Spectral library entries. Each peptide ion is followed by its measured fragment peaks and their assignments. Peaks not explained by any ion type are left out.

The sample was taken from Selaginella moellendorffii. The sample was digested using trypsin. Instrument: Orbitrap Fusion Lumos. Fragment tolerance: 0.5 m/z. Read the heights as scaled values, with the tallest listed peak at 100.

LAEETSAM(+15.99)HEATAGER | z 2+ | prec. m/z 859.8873
```
604.53 : 18 = y6
733.61 : 26 = y7
768.16 : 46 = y14++
851.21 : 100 = prec-H2O++
870.67 : 61 = y8
871.76 : 18 = y8 13C
986.71 : 20 = b9
1017.71 : 27 = y9
1018.77 : 17 = y9 13C
1088.72 : 18 = y10
1175.71 : 36 = y11
1176.71 : 21 = y11 13C
1276.79 : 13 = y12
```
How sure: 0.99

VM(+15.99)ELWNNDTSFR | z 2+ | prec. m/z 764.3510
```
489.33 : 22 = b4
510.41 : 17 = y4
675.57 : 20 = b5
739.56 : 32 = y6
755.25 : 56 = prec-H2O++
853.58 : 66 = y7
854.56 : 40 = y7 13C
1039.72 : 100 = y8
1040.65 : 57 = y8 13C
1152.83 : 19 = y9
1281.82 : 32 = y10
```
How sure: 0.99

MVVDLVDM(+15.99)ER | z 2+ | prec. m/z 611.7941
```
304.40 : 14 = y2
445.30 : 15 = b4
497.12 : 19 = y8++
558.50 : 33 = b5
566.36 : 47 = y4
602.70 : 100 = prec-H2O++
657.51 : 23 = b6
665.49 : 50 = y5
666.56 : 25 = y5 13C
778.61 : 26 = y6
779.63 : 17 = y6 13C
893.64 : 46 = y7
894.52 : 28 = y7 13C
992.64 : 85 = y8
993.67 : 50 = y8 13C
```
How sure: 0.99